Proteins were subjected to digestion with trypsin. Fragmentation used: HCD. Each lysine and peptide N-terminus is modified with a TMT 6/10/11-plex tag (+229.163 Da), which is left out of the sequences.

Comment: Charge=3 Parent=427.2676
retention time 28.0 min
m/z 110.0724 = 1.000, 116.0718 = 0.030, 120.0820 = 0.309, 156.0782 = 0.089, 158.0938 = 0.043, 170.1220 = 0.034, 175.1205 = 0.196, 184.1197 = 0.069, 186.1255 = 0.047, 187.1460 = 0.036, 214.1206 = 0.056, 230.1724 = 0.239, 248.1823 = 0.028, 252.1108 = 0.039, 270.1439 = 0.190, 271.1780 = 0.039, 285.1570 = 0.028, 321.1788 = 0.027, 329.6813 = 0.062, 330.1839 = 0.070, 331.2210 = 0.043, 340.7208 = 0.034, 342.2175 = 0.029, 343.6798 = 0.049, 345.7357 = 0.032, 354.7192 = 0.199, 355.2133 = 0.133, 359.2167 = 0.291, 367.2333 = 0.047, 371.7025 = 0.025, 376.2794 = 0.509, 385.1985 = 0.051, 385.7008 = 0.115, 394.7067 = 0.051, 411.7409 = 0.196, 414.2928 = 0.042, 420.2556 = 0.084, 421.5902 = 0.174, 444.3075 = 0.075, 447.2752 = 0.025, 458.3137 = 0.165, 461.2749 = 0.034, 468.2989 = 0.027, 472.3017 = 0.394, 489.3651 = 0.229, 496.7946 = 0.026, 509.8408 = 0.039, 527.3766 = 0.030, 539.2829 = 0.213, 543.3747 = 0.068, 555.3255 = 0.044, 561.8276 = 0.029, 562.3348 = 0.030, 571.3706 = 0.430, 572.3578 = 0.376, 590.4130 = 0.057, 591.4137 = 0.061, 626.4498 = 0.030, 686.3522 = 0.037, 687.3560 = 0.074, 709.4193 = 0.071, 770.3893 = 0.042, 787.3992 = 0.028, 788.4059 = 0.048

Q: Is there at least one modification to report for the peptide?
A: No, none to report.

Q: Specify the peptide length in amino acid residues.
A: Its length is 9 residues.

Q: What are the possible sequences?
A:
1. ELVHNVALR 0.99

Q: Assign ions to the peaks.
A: 110.0724 H immonium; 158.0938 y1-NH3; 175.1205 y1; 186.1255 int. NV-CO; 214.1206 int. NV; 230.1724 cleaved tag; 252.1108 int. HN; 271.1780 y2-NH3; 285.1570 int. NVA; 331.2210 a1; 342.2175 y3-NH3; 354.7192 b4 2+; 355.2133 y6 2+; 359.2167 b1; 411.7409 b5 2+; 421.5902 precursor-NH3 3+; 444.3075 a2; 458.3137 y4; 461.2749 b6 2+; 472.3017 b2; 496.7946 b7 2+; 543.3747 a3; 555.3255 y5-NH3; 571.3706 b3; 572.3578 y5; 709.4193 y6

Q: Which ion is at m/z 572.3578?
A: The peak at m/z 572.3578 is the ion y5, which here means the last 5 residues (NVALR), charge 1+.

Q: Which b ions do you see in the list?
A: b1, b2, b3, b4, b5, b6 and b7.

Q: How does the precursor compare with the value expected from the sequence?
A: The deviation from the calculated m/z of 427.2610 is +15.5 ppm.

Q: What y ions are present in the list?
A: y1, y4, y5 and y6.